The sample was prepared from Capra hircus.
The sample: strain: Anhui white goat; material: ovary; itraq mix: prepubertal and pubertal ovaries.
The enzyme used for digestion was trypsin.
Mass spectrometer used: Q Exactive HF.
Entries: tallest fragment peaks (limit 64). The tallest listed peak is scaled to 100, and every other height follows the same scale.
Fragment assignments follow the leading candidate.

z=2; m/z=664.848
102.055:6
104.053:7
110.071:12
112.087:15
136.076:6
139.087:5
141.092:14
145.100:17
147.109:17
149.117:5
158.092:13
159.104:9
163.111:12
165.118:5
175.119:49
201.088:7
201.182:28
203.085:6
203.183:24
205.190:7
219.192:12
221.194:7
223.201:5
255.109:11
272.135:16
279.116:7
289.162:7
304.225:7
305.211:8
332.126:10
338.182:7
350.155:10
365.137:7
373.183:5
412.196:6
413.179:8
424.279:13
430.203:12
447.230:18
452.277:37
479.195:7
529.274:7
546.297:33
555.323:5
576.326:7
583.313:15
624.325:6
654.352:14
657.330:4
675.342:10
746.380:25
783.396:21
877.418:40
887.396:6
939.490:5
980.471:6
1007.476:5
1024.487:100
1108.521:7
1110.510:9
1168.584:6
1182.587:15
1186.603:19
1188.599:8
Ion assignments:
| m/z | ion |
|---|---|
| 175.12 | y1+ +R |
| 289.16 | y2+ +N |
| 447.23 | y4+ +GT |
| 546.30 | y5+ +V |
| 675.34 | y6+ +E |
| 746.38 | y7+ +A |
| 877.42 | y8+ +M |
| 452.28 | b1+ +[+304.2054]-F |
| 583.31 | b2+ +M |
| 654.35 | b3+ +A |
| 783.40 | b4+ +E |
| 939.49 | b6+ +VG |
| 158.09 | y1-NH3+ |
| 272.14 | y2-NH3+ |
| 373.18 | y3-NH3+ |
| 430.20 | y4-NH3+ |
| 529.27 | y5-NH3+ |
| 657.33 | y6-H2O+ |
| 555.32 | a2+ |
| 201.09 | internal AE |
| 203.09 | internal MA |
| 332.13 | internal MAE |
| 102.06 | immonium E |
| 104.05 | immonium M |
| 112.09 | immonium R-NH3 |
| 305.21 | whole tag |
Assignment: [+304.2054]-FMAEVGTNR
Confidence: 99%
Mods: an iTRAQ 8-plex tag on the N-terminus | Backbone bonds with an ion: 8 of 8 | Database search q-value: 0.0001 | Protein's organism: Capra hircus | Neutral mass: 1327.681 Da